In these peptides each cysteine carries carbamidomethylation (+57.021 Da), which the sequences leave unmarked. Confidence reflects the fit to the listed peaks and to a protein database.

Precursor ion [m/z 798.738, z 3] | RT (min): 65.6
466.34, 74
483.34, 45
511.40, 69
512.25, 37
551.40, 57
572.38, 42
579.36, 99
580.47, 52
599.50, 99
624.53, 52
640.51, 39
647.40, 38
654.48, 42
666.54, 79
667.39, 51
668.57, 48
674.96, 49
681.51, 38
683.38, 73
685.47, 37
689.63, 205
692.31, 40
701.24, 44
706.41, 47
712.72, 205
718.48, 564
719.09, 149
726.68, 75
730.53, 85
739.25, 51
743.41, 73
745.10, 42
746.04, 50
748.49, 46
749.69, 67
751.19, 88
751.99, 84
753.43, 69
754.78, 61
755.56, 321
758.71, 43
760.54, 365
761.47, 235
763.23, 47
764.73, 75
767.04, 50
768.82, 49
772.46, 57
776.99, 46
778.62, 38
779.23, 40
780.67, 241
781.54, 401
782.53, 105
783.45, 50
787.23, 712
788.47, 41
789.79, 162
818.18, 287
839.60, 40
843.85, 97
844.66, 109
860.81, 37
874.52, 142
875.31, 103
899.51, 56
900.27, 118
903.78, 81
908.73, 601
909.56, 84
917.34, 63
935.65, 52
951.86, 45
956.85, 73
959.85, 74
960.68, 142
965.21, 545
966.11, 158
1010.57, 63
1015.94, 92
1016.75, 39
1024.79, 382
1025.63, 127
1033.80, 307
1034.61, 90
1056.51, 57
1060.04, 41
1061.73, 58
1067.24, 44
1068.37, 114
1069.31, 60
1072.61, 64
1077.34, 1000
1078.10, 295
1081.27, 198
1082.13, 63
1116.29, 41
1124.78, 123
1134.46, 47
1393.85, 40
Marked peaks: y6 (647.40) | y13(2+) (730.53) | y14(2+) (787.23) | y15(2+) (843.85) | y16(2+) (908.73) | y17(2+) (965.21) | y18(2+) (1033.80) | y18(3+) (689.63) | y19(2+) (1077.34) | y19(3+) (718.48) | b4 (466.34) | b5 (579.36) | b14(2+) (818.18) | b15(2+) (874.52) | b18(2+) (1024.79) | b19(2+) (1081.27) | b20(2+) (1124.78) | y7 or b13(2+) (760.54)
Putative IDs:
* LQSHIENLQNRGEDIGNEISK [99%]
Modifications: none | Theoretical neutral mass: 2393.1935 Da | Matched intensity: 47% | Bonds covered: 12 of 20 | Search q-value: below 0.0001 | Protein: Uncharacterized protein (NWMN_1730, A0A0H3K972) | Position in protein: 101-121 | Protein's organism: Staphylococcus aureus | Measured neutral mass: 2393.192 Da

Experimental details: Origin (species): Staphylococcus aureus subsp. aureus str. Newman. Proteins were subjected to digestion with trypsin. Fragmentation was done with CID. MS2 resolution: low (0.5 m/z tolerance).